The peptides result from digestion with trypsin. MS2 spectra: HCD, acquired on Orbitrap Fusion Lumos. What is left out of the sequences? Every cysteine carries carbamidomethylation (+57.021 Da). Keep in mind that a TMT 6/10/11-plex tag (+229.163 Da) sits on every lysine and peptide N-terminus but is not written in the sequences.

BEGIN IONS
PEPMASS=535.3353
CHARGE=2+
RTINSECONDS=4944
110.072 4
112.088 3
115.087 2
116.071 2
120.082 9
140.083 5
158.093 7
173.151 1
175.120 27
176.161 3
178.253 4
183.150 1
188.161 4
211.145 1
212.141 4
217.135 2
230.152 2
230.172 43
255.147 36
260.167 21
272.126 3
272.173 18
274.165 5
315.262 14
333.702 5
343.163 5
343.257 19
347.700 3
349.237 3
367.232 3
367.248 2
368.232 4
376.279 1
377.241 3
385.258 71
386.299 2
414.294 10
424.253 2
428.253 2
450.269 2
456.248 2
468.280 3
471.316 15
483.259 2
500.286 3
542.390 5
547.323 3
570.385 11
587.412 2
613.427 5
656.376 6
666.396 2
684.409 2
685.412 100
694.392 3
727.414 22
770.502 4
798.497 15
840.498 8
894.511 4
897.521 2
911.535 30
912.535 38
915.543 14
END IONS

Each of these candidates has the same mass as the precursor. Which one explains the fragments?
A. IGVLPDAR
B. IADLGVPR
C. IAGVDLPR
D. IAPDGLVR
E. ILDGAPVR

Option C: IAGVDLPR. Number of matched b and y ions: 3 for A, 8 for B, 12 for C, 5 for D and 3 for E.

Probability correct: 0.99
Annotated peaks: [(112.088, "immonium R-17"), (158.093, "y1-17"), (175.120, "y1"), (183.150, "internal-LP-28"), (211.145, "internal-LP"), (230.172, "intact tag"), (255.147, "y2-17"), (272.126, "internal-GVD"), (272.173, "y2"), (315.262, "a1"), (343.163, "internal-AGVD"), (343.257, "b1"), (367.248, "y3-18"), (368.232, "y3-17"), (385.258, "y3"), (386.299, "a2"), (414.294, "b2"), (471.316, "b3"), (483.259, "y4-17"), (500.286, "y4"), (542.390, "a4"), (570.385, "b4"), (656.376, "y6"), (685.412, "b5"), (727.414, "y7"), (770.502, "a6"), (798.497, "b6")]